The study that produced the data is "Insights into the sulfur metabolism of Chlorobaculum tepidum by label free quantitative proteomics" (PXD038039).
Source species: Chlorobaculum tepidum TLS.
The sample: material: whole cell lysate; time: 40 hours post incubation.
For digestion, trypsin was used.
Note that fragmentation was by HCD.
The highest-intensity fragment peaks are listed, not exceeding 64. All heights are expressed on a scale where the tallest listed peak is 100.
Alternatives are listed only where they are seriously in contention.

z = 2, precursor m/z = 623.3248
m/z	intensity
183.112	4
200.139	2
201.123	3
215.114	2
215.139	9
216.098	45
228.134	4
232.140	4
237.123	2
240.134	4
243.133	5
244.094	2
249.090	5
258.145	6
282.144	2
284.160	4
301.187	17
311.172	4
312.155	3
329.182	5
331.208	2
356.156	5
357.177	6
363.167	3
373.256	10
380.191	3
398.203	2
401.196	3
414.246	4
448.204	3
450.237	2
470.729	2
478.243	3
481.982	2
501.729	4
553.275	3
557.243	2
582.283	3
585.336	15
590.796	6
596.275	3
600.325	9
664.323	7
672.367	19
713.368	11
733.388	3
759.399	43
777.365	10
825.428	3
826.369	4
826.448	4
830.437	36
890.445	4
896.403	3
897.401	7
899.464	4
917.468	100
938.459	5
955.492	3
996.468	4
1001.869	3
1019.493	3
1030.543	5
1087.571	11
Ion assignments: 183.112 -> internal LS-H2O; 201.123 -> internal LS; 216.098 -> b3; 240.134 -> internal GLS-H2O; 258.145 -> internal GLS; 301.187 -> a4; 311.172 -> b4-H2O; 312.155 -> internal PDV; 329.182 -> b4; 373.256 -> y3; 398.203 -> b5-H2O; 450.237 -> y9-H2O^2; 585.336 -> y5; 672.367 -> y6; 759.399 -> y7; 830.437 -> y8; 899.464 -> y9-H2O; 917.468 -> y9; 1030.543 -> y10; 1087.571 -> y11
Proposed peptide: SAGLSASSPDVVR
Confidence in the match: 99%
PTMs: none; Calculated mass: 1244.6361 Da; Precursor mass error: -0.8 ppm; Matched intensity: 65%; Cleavages seen: 8 of 12; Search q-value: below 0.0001; Protein: THUMP-like domain-containing protein (CT0100, Q8KG68); Taxon: Chlorobaculum tepidum; Precursor neutral mass: 1244.635 Da
Likely also present: LNELGAM(+15.99)NGVGR, charge 2, m/z 623.81; its peaks: 228.134 -> b2; 232.140 -> y2; 331.208 -> y3; 357.177 -> b3; 777.365 -> y8; 1019.493 -> y10